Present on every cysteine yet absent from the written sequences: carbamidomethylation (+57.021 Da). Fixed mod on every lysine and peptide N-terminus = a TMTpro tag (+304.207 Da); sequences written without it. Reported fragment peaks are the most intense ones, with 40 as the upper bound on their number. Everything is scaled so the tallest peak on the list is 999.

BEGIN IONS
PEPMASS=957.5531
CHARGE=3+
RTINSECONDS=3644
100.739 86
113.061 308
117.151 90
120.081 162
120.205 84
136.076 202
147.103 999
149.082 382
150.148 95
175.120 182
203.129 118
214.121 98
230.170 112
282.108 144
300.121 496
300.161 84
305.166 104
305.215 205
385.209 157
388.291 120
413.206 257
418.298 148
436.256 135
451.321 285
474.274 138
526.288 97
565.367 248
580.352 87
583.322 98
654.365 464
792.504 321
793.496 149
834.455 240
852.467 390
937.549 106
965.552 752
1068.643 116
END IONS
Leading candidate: MFAPTLPSDLLVNVYINLNK
Probability correct: 0.90
Not ruled out: none close
Formula: C121[13C]14H218N26[15N]4O35S
Error: +3.6 ppm
Intensity explained: 57%
Backbone bonds with an ion: 9 of 19
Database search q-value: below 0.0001
Source protein: Protein rogdi homolog (Rogdi, Q3TDK6)
Protein positions: 179-198
Taxon: Mus musculus
Stretches of unproven order: P4-T5, P7-V14, Y15-I16, N17-L18
Peak identities: {"965.552": "b6", "300.121": "internal PSD", "654.365": "b3", "852.467": "b5", "792.504": "y4", "451.321": "y1", "413.206": "internal LPSD", "565.367": "y2", "834.455": "b5-H2O", "305.215": "intact tag", "136.076": "immonium Y", "120.081": "immonium F", "282.108": "internal PSD-H2O", "436.256": "b1", "1068.643": "y6", "583.322": "b2", "214.121": "internal VN", "526.288": "internal PSDLL"}

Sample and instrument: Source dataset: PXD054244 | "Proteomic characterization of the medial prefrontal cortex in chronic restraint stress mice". Source organism: Mus musculus. Conditions of this sample: material: medial prefrontal cortex. The peptides come from proteins digested with trypsin. The experiment used Orbitrap Fusion Lumos as its mass spectrometer.